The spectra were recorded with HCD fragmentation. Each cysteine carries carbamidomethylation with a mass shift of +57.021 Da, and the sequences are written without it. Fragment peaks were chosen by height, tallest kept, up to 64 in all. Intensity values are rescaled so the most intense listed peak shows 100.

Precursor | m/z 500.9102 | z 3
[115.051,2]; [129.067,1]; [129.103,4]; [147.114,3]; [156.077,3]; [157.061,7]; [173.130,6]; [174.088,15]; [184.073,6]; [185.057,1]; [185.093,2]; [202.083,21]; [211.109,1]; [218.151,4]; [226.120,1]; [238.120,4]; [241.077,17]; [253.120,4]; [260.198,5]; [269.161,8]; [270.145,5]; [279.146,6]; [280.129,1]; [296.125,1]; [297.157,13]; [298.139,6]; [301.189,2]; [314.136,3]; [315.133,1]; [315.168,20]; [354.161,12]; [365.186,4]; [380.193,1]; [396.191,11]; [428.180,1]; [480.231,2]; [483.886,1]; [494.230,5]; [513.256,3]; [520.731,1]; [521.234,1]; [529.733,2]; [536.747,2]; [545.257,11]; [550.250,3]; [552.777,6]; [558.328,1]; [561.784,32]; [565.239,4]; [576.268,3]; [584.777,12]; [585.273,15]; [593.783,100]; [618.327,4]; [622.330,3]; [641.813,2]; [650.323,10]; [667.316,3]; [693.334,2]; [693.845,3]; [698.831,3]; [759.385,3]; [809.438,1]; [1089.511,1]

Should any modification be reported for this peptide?
Reportable modification: yes; oxidation on M11.

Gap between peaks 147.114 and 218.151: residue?
The match is alanine (A): gap 71.037, residue mass 71.037.

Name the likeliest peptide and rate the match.
NSLPSENHKEM(ox)AK
How sure: 99%

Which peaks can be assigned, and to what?
129.103 [y1-H2O], 147.114 [y1], 174.088 [a2], 184.073 [b2-H2O], 185.057 [b2-NH3], 185.093 [PS internal], 202.083 [b2], 218.151 [y2], 296.125 [PSE-H2O internal], 297.157 [b3-H2O], 298.139 [b3-NH3], 301.189 [y3-CH4SO], 314.136 [PSE internal], 315.168 [b3], 365.186 [y3], 380.193 [y6 2+], 396.191 [y10 3+], 428.180 [PSEN internal], 494.230 [y4], 513.256 [y9-CH4SO 2+], 536.747 [y9-NH3 2+], 545.257 [y9 2+], 558.328 [y5-CH4SO], 561.784 [y10-CH4SO 2+], 565.239 [PSENH internal], 584.777 [y10-H2O 2+], 585.273 [y10-NH3 2+], 593.783 [y10 2+], 618.327 [y11-CH4SO 2+], 622.330 [y5], 641.813 [y11-NH3 2+], 650.323 [y11 2+], 693.334 [PSENHK internal], 693.845 [y12 2+], 759.385 [y6], 1089.511 [y9]